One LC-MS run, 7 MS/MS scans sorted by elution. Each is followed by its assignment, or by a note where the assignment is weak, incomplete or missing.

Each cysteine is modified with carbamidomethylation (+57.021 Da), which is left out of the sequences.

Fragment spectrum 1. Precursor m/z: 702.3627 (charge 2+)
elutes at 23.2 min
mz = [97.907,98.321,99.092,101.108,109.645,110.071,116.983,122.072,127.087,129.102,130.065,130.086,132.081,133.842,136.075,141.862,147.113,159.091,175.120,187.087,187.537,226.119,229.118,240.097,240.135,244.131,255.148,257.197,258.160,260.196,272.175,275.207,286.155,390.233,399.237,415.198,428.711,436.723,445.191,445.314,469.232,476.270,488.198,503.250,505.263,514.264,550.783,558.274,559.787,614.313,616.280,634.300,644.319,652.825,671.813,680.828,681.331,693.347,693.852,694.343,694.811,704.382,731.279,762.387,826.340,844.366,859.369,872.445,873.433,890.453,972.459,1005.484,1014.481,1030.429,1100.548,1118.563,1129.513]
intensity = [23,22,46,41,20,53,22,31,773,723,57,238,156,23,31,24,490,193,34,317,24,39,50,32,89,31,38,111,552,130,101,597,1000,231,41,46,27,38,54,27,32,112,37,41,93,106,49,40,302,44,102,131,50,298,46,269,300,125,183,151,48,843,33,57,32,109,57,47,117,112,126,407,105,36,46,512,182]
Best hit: VWLDQKEDDKK [0.99]
Molecular formula: C62H98N16O21 | Protein's organism: Homo sapiens | Measured neutral mass: 1402.711 Da | Order not shown by the fragments: none
Marked peaks: 147.113 = y1 +K; 275.207 = y2 +K; 390.233 = y3 +D; 505.263 = y4 +D; 634.300 = y5 +E; 762.387 = y6 +K; 890.453 = y7 +Q; 1005.484 = y8 +D; 503.250 = y8++; 1118.563 = y9 +L; 559.787 = y9++; 652.825 = y10++ +W; 286.155 = b2 +VW; 399.237 = b3 +L; 514.264 = b4 +D; 1014.481 = b8; 1129.513 = b9 +D; 129.102 = y1-H2O; 130.086 = y1-NH3; 257.197 = y2-H2O; 872.445 = y7-H2O; 873.433 = y7-NH3; 436.723 = y7-H2O++; 1100.548 = y9-H2O; 550.783 = y9-H2O++; 644.319 = y10-NH3++; 258.160 = a2; 693.347 = precursor-H2O++; 693.852 = precursor-NH3++; 229.118 = internal LD; 415.198 = internal WLD; 488.198 = internal KEDD; 101.108 = K immonium; 159.091 = W immonium

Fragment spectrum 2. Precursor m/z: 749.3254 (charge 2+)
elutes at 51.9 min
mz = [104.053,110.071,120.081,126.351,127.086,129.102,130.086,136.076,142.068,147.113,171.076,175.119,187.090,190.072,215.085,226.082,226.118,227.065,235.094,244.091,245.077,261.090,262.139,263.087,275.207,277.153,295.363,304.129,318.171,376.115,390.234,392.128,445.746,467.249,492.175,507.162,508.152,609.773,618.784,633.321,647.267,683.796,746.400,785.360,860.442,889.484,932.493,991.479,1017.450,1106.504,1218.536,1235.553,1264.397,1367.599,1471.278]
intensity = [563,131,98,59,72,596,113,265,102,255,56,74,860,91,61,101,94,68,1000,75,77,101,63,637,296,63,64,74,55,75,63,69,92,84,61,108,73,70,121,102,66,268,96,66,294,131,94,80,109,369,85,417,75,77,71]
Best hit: MMEDMNLNEDKK [0.99]
Molecular formula: C59H100N16O23S3 | Protein's organism: Homo sapiens | Measured neutral mass: 1496.636 Da | Order not shown by the fragments: N8-E9
Marked peaks: 147.113 = y1 +K; 275.207 = y2 +K; 390.234 = y3 +D; 633.321 = y5 +NE; 746.400 = y6 +L; 860.442 = y7 +N; 991.479 = y8 +M; 1106.504 = y9 +D; 1235.553 = y10 +E; 683.796 = y11++ +M; 263.087 = b2 +MM; 392.128 = b3 +E; 507.162 = b4 +D; 129.102 = y1-H2O; 130.086 = y1-NH3; 1218.536 = y10-NH3; 609.773 = y10-NH3++; 245.077 = b2-H2O; 235.094 = a2; 226.082 = internal NE-H2O; 244.091 = internal NE; 261.090 = internal ME; 376.115 = internal MED; 104.053 = M immonium

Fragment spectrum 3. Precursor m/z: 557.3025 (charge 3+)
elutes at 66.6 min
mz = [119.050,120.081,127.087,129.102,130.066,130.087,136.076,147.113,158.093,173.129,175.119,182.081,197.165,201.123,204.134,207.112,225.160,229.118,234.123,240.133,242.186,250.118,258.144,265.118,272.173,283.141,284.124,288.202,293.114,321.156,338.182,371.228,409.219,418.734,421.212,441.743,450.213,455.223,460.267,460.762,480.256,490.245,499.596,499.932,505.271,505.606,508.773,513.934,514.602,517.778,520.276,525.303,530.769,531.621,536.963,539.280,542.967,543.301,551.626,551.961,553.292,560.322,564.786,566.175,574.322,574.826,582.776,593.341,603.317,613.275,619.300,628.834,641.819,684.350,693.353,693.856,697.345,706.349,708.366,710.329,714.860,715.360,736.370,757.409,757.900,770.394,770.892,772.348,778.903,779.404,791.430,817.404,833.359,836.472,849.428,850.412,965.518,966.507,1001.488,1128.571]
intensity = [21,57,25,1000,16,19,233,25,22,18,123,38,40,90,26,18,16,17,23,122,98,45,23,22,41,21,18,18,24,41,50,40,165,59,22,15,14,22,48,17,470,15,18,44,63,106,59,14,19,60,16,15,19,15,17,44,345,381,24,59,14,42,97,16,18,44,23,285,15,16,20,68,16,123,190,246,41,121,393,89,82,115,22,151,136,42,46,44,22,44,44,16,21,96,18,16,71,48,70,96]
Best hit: [Carbamyl]-LKEKYEKDIAAYR [0.99]
Molecular formula: C75H120N20O23 | Measured neutral mass: 1668.886 Da | Order not shown by the fragments: Y5-E6
Marked peaks: 175.119 = y1 +R; 338.182 = y2 +Y; 409.219 = y3 +A; 480.256 = y4 +A; 593.341 = y5 +I; 708.366 = y6 +D; 418.734 = y7++ +K; 1128.571 = y9 +YE; 564.786 = y9++; 628.834 = y10++ +K; 693.353 = y11++ +E; 757.409 = y12++ +K; 505.271 = y12+++; 539.280 = b8++; 158.093 = y1-NH3; 321.156 = y2-NH3; 684.350 = y11-H2O++; 525.303 = b4-NH3; 817.404 = b6-NH3; 530.769 = b8-NH3++; 129.102 = a1; 551.626 = precursor-NH3+++; 201.123 = internal DI-CO; 229.118 = internal DI; 240.133 = internal KE-H2O; 258.144 = internal KE; 265.118 = internal YE-CO; 293.114 = internal YE; 136.076 = Y immonium; 505.606 = y12+++ 13C; 693.856 = y11++ 13C

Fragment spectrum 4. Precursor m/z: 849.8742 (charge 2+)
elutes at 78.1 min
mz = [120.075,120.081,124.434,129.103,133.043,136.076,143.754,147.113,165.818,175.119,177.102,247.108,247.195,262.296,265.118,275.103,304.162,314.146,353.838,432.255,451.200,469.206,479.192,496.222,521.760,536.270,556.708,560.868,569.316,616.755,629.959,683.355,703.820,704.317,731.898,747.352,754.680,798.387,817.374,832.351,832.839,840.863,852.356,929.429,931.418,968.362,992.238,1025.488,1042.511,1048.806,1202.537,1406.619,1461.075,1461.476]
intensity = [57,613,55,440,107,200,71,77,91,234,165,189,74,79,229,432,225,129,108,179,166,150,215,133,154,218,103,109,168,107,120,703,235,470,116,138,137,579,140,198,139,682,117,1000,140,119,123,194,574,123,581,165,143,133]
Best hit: EYGFCIMDNHKER [0.99]
Molecular formula: C72H107N21O23S2 | Protein's organism: Homo sapiens | Measured neutral mass: 1697.734 Da | Order not shown by the fragments: E1-Y2, G3-F4
Marked peaks: 175.119 = y1 +R; 304.162 = y2 +E; 432.255 = y3 +K; 569.316 = y4 +H; 683.355 = y5 +N; 798.387 = y6 +D; 929.429 = y7 +M; 1042.511 = y8 +I; 521.760 = y8++; 1202.537 = y9 +C; 1406.619 = y11 +GF; 703.820 = y11++; 1025.488 = y8-NH3; 275.103 = b2-H2O; 479.192 = b4-H2O; 265.118 = a2; 840.863 = precursor-H2O++; 120.081 = F immonium; 133.043 = C(cam) immonium; 136.076 = Y immonium

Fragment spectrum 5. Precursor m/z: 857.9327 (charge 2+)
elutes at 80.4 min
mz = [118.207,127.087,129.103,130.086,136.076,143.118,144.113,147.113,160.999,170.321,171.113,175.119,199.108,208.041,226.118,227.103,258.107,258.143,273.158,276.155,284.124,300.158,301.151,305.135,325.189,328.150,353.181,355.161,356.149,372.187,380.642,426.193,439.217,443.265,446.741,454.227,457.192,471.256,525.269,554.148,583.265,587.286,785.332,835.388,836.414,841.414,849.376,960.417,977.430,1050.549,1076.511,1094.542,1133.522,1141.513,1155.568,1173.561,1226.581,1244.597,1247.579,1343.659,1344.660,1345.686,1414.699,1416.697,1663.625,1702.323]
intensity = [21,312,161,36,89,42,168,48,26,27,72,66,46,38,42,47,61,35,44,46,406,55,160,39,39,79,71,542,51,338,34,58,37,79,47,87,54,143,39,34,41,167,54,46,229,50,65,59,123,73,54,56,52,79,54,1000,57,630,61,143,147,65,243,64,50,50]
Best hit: [Carbamyl]-KEAVAPVQEESDLEK [0.70]; K[Carbamyl]EAVAPVQEESDLEK [0.30]
The doubt is over which residue is modified.
Protein's organism: Homo sapiens | Measured neutral mass: 1713.851 Da
Marked peaks (first sequence): 147.113 = y1 +K; 276.155 = y2 +E; 849.376 = y7; 977.430 = y8 +Q; 1076.511 = y9 +V; 1173.561 = y10 +P; 587.286 = y10++; 1244.597 = y11 +A; 1343.659 = y12 +V; 1414.699 = y13 +A; 301.151 = b2 +[Carbamyl]-KE; 372.187 = b3 +A; 471.256 = b4 +V; 129.103 = y1-H2O; 130.086 = y1-NH3; 258.143 = y2-H2O; 960.417 = y8-NH3; 1226.581 = y11-H2O; 284.124 = b2-NH3; 355.161 = b3-NH3; 454.227 = b4-NH3; 525.269 = b5-NH3; 144.113 = a1; 273.158 = a2; 143.118 = internal AV-CO; 171.113 = internal AV; 258.107 = internal QE; 325.189 = internal PVQ; 1344.660 = y12 13C

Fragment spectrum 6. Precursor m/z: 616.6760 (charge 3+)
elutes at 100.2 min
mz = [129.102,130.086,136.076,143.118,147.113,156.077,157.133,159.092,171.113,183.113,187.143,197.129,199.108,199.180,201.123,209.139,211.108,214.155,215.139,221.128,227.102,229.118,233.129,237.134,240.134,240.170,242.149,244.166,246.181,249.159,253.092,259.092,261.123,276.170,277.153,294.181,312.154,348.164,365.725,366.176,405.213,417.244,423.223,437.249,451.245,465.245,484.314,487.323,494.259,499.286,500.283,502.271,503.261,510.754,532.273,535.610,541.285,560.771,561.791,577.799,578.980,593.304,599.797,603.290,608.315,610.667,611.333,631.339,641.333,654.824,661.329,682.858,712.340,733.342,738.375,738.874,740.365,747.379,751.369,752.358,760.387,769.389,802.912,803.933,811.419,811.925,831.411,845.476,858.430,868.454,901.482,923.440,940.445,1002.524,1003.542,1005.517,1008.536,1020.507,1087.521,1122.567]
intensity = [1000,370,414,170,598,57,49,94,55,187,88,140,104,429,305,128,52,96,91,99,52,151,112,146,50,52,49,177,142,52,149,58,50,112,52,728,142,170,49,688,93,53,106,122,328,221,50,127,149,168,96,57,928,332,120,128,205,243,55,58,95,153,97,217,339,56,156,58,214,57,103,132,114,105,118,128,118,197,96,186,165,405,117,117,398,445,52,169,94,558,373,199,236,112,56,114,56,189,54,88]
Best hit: LLKEEINYDDKLQVK [0.99]
Molecular formula: C83H138N20O27 | Protein's organism: Homo sapiens | Measured neutral mass: 1847.006 Da | Order not shown by the fragments: E5-I6, D10-K11, L12-Q13
Marked peaks: 147.113 = y1 +K; 246.181 = y2 +V; 487.323 = y4 +LQ; 244.166 = y4++; 365.725 = y6++ +DK; 845.476 = y7 +D; 1008.536 = y8 +Y; 1122.567 = y9 +N; 561.791 = y9++; 682.858 = y11++ +EI; 747.379 = y12++ +E; 811.419 = y13++ +K; 541.285 = y13+++; 578.980 = y14+++ +L; 484.314 = b4; 1003.542 = b8; 502.271 = b8++; 129.102 = y1-H2O; 130.086 = y1-NH3; 738.375 = y12-H2O++; 738.874 = y12-NH3++; 802.912 = y13-NH3++; 199.180 = a2; 610.667 = precursor-H2O+++; 136.076 = Y immonium; 811.925 = y13++ 13C
Likely interfering peptide: LDHVQFAEFK, 2+, precursor 617.32. Ions: 229.118 = b2; 294.181 = y2; 366.176 = b3; 423.223 = y3; 465.245 = b4; 494.259 = y4; 593.304 = b5; 641.333 = y5; 769.389 = y6; 868.454 = y7; 940.445 = b8; 1005.517 = y8; 1087.521 = b9

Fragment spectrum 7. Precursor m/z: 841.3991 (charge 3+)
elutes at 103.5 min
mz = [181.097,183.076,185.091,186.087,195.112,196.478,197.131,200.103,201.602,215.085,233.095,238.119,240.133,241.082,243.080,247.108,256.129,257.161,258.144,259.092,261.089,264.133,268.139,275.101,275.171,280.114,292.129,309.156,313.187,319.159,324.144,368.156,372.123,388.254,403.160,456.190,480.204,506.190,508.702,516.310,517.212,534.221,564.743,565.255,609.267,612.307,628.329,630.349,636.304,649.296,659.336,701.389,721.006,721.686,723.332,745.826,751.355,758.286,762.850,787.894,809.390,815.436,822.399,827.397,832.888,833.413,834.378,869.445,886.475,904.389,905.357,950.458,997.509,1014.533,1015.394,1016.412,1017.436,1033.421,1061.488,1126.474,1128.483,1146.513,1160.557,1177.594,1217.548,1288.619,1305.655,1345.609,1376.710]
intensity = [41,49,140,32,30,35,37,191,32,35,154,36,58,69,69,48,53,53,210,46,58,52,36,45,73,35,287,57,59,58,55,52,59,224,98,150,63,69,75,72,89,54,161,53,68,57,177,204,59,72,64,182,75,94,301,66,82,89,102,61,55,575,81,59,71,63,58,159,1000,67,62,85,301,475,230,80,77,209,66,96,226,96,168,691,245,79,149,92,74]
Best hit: EMEEKEEQLAQYQANANQLQK [0.99]
Molecular formula: C105H168N30O40S | Protein's organism: Homo sapiens | Measured neutral mass: 2521.175 Da | Order not shown by the fragments: E1-M2, E3-K5, Q20-K21
Marked peaks: 275.171 = y2 +QK; 388.254 = y3 +L; 516.310 = y4 +Q; 630.349 = y5 +N; 701.389 = y6 +A; 815.436 = y7 +N; 886.475 = y8 +A; 1014.533 = y9 +Q; 1177.594 = y10 +Y; 1305.655 = y11 +Q; 1376.710 = y12 +A; 261.089 = b2 +EM; 324.144 = b5++ +EEK; 905.357 = b7 +EE; 1033.421 = b8 +Q; 517.212 = b8++; 1146.513 = b9 +L; 1217.548 = b10 +A; 609.267 = b10++; 1345.609 = b11 +Q; 257.161 = y2-H2O; 258.144 = y2-NH3; 869.445 = y8-NH3; 997.509 = y9-NH3; 1160.557 = y10-NH3; 1288.619 = y11-NH3; 243.080 = b2-H2O; 372.123 = b3-H2O; 1015.394 = b8-H2O; 508.702 = b8-NH3++; 1128.483 = b9-H2O; 564.743 = b9-H2O++; 745.826 = b12-H2O++; 233.095 = a2; 186.087 = internal AN; 200.103 = internal AQ; 241.082 = internal EE-H2O; 259.092 = internal EE; 264.133 = internal QY-CO; 292.129 = internal QY; 313.187 = internal QLA

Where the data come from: Origin (species): Homo sapiens. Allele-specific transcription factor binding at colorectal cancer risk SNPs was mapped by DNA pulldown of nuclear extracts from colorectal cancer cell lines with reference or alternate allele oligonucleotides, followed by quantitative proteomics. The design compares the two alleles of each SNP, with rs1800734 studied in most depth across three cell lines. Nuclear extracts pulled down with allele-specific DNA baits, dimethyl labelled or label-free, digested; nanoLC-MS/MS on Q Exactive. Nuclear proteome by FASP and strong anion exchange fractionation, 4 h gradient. Sample details: strain: LoVo. enzyme=trypsin. Fragmentation was carried out by HCD.